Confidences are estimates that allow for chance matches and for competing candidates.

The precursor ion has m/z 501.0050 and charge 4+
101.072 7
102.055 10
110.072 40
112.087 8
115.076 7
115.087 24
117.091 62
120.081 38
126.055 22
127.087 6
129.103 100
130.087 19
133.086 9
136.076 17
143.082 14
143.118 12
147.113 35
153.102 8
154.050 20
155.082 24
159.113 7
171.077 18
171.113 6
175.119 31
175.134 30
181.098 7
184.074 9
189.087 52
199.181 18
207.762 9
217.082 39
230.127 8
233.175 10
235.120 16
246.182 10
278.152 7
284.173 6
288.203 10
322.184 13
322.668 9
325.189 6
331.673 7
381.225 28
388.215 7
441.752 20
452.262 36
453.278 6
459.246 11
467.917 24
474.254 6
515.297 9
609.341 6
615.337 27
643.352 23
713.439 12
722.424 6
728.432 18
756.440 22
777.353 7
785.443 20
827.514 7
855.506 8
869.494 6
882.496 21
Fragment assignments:
102.06,imm E
110.07,imm H
112.09,imm R-NH3
120.08,imm F
175.12,y1
189.09,a2
217.08,b2
230.13,y3++
322.18,y2
325.19,internal-PGLG
441.75,y8++
459.25,y3
615.34,y5
785.44,y7
882.50,y8
Proposed peptide: SEAGIKT[Phospho]PPGTPGLGVHFR [moderate]; alternatively SEAGIKTPPGT[Phospho]PGLGVHFR [very low]
Localization is not certain.
Species: Neurospora crassa
Measured neutral mass: 1999.991 Da

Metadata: The analysed material came from Neurospora crassa. Recorded for this sample: strain: FGSC 2489; genotype: wild type; medium: Vogel's salts, pre-grown on 2% sucrose; treatment: cellobiose; dose: 0.5%; time: 2 minute; extract: IMAC phosphopeptide enrichment. Protease for the digest: trypsin. Recorded on Q Exactive.